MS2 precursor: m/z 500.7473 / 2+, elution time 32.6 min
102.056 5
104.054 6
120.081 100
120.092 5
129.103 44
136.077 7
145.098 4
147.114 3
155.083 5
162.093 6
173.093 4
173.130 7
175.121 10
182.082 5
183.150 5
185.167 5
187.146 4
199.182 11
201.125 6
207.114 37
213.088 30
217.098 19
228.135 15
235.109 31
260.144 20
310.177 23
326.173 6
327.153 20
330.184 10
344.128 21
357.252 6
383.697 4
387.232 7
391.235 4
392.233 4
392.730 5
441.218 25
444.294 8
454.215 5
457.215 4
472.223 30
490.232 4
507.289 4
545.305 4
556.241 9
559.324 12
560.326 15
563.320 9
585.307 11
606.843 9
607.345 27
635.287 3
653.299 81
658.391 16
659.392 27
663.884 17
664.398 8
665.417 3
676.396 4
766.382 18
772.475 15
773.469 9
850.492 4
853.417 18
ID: FSLPDMKY
How sure: 99%
Molecular formula: C47H69N9O13S
Calculated mass: 999.4736 Da
Explained intensity: 60%
Bond coverage: 7 of 7
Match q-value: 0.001
Termini: one end was not made by the enzyme
Stretches of unproven order: none
Marked peaks: 120.081 immonium F | 653.299 y5 | 207.114 a2 | 235.109 b2 | 472.223 int. PDMK | 213.088 int. PD | 441.218 y3 | 310.177 y2 | 344.128 int. PDM | 260.144 int. MK | 327.153 y5(2+) | 217.098 b2-18 | 766.382 y6 | 853.417 y7 | 330.184 b3-18 | 556.241 y4 | 136.077 immonium Y | 173.130 int. SL-28 | 201.125 int. SL | 326.173 int. LPD | 104.054 immonium M | 182.082 y1 | 383.697 y6(2+) | 457.215 int. LPDM | 635.287 y5-18

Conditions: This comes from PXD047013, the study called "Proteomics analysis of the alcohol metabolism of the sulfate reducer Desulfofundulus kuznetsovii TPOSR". The specimen is from Desulfofundulus sp. TPOSR. Experimental condition: strain: TPOSR (DSM 110707); genome: GCF_011393055.1; material: cells; treatment: lactate (20 mM) as electron donor; time: mid-exponential phase. The enzyme used for digestion was trypsin. These are HCD spectra acquired on Orbitrap Exploris 480.